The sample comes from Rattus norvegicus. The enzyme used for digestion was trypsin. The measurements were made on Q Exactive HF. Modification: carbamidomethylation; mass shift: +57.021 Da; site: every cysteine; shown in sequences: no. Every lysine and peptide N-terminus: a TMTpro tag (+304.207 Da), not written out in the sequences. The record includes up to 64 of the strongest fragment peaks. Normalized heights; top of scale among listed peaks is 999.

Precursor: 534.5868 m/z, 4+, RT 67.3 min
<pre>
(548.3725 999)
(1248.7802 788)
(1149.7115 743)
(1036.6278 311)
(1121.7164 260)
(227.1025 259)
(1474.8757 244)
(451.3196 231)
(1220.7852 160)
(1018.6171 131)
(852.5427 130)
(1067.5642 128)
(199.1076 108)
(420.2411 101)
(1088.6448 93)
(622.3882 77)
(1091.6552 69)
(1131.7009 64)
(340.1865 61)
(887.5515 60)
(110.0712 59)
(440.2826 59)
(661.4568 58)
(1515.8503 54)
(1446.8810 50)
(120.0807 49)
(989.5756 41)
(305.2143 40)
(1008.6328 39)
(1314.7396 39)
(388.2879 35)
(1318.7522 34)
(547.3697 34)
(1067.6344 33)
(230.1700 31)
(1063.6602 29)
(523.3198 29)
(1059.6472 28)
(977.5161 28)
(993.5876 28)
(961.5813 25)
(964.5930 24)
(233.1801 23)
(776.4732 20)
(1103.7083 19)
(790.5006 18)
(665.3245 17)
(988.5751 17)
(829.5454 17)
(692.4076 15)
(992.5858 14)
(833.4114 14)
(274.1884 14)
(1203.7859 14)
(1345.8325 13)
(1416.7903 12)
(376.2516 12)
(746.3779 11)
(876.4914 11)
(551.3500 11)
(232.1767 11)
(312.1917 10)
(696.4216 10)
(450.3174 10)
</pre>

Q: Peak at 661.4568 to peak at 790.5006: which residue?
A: The gap equals 129.0438 and corresponds to glutamate (E), which has a residue mass of 129.0426.

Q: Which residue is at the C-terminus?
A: Lysine (K)

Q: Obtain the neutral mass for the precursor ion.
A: 2134.318 Da, obtained as 4 × (m/z − 1.00728).

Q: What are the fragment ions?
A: 199.1076 is internal PE-CO, 227.1025 is internal PE, 305.2143 is cleaved tag, 340.1865 is internal PEL, 420.2411 is b1, 451.3196 is y1, 548.3725 is y2, 661.4568 is y3, 790.5006 is y4, 852.5427 is b2, 887.5515 is y5, 1008.6328 is a4, 1018.6171 is b4-H2O, 1036.6278 is b4, 1121.7164 is a5, 1131.7009 is b5-H2O, 1149.7115 is b5, 1220.7852 is a6, 1248.7802 is b6, 1345.8325 is b7, 1446.8810 is a8, 1474.8757 is b8

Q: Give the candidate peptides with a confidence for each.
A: DKPSLVPELPK [very strong]

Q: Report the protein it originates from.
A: Chondroitin sulfate proteoglycan 5 (Cspg5, Q9ERQ6), residues 165 to 175.

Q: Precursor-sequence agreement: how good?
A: By calculation the m/z is 534.5869, which means an error of -0.1 ppm.